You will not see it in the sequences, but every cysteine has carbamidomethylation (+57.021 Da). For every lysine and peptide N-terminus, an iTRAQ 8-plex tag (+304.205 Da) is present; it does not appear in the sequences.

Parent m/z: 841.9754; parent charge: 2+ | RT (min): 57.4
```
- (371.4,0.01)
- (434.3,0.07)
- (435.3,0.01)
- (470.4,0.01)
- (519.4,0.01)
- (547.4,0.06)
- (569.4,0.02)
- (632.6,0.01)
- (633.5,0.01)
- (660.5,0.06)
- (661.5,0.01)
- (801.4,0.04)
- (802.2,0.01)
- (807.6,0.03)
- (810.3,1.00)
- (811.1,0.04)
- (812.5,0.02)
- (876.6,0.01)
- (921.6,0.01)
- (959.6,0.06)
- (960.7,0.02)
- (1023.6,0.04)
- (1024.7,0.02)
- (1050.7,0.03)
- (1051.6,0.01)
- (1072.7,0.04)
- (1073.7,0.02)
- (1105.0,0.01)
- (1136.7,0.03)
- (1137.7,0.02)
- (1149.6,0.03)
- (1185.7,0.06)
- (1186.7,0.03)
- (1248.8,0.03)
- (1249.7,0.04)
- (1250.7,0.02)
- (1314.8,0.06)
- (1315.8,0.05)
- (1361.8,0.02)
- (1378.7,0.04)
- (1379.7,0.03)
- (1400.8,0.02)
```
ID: ELLFNEVVIM[+15.9949]R
Chance of being right: 99%
Modifications: oxidation on M10
Chemical formula: C69[13C]7H127N18[15N]O21S
Precursor mass error: -1.0 ppm
Ion assignments: 434.3 is b1; 435.3 is y3; 519.4 is a2; 547.4 is b2; 660.5 is b3; 661.5 is b3 iso1; 807.6 is b4; 921.6 is b5; 1023.6 is y8; 1024.7 is y8 iso1; 1050.7 is b6; 1051.6 is b6 iso1; 1136.7 is y9; 1137.7 is y9 iso1; 1149.6 is b7; 1248.8 is b8; 1249.7 is y10; 1250.7 is y10 iso1; 1361.8 is b9

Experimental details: The sample is from Rattus rattus. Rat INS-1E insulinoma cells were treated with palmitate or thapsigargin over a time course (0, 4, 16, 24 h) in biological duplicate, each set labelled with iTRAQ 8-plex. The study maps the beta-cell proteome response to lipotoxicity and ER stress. The sample: material: INS-1E insulinoma cells; strain: INS-1E. Cleaved with trypsin. For these measurements the instrument was LTQ Orbitrap Velos and fragmentation was done by CID. Fragment masses are of low resolution, good to about 0.5 m/z.